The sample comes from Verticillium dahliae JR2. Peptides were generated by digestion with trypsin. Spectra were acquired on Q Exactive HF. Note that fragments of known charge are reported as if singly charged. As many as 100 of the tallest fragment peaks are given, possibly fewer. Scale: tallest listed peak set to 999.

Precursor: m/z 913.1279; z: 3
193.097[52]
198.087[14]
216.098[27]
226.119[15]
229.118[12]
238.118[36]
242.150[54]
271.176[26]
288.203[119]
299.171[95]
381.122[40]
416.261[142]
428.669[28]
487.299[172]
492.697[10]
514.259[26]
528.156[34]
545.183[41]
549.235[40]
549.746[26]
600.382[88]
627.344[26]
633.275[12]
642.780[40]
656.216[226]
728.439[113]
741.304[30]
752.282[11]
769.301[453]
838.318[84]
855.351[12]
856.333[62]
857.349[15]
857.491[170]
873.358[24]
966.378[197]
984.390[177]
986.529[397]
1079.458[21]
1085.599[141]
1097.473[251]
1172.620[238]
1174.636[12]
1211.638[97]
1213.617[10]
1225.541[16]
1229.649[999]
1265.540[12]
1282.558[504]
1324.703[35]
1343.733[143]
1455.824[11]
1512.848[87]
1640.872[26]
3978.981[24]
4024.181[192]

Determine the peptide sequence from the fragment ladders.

The uncharged mass of the precursor at m/z 913.1279 (3+) is 2736.362 Da.

For the y series, read from the C-terminus and start from water plus a proton (19.018):
y2 288.203: +269.185 = a gap, perhaps L/I + R
y3 416.261: +128.058 = Q
y4 487.299: +71.038 = A
y5 600.382: +113.083 = L/I
y6 728.439: +128.057 = Q
y7 857.491: +129.052 = E
y8 986.529: +129.038 = E
y9 1085.599: +99.070 = V
y10 1172.620: +87.021 = S
y11 1229.649: +57.029 = G
y13 1455.824: +226.175 = a mass that would fit L/I + L/I
y14 1512.848: +57.024 = G
The whole peptide (MH+) lies 1224.52 above the last y ion, matching an unresolved gap

b series read N-terminus first; origin at a proton (1.007):
b ion 381.122: +380.115 = an unresolved gap
b ion 528.156: +147.034 = M(+15.99)
b ion 656.216: +128.060 = Q
b ion 769.301: +113.085 = L/I
b ion 856.333: +87.032 = S
b ion 984.390: +128.057 = Q
b ion 1097.473: +113.083 = L/I
b ion 1225.541: +128.068 = Q
b ion 1282.558: +57.017 = G

The steps fix [380.115 Da]M[Oxidation]QLSQLQG[226.175 Da]GSVEEQLAQ[269.185 Da], where a mass stands for residues that they leave open. I and L are not distinguished.

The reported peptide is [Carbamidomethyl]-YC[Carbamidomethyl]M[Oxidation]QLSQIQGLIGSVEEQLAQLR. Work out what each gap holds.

The gap of 380.115 is [Carbamidomethyl]-YC[Carbamidomethyl], calculated 380.115.
The gap of 226.175 is LI, calculated 226.168.
The gap of 269.185 is LR, calculated 269.185.
Peptide mass: 2736.357 Da (calculated).

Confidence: fairly high, 90%
Peak labels:
193.10 → a1
198.09 → SQ-18 internal
216.10 → SQ internal
229.12 → VE internal
242.15 → QL internal
271.18 → y2-17
288.20 → y2
299.17 → IQG internal
381.12 → b2
416.26 → y3
487.30 → y4
528.16 → b3
600.38 → y5
656.22 → b4
728.44 → y6
741.30 → a5
752.28 → b5-17
769.30 → b5
838.32 → b6-18
856.33 → b6
857.49 → y7
966.38 → b7-18
984.39 → b7
986.53 → y8
1079.46 → b8-18
1085.60 → y9
1097.47 → b8
1172.62 → y10
1211.64 → y11-18
1225.54 → b9
1229.65 → y11
1265.54 → b10-17
1282.56 → b10
1324.70 → y12-18
1455.82 → y13
1512.85 → y14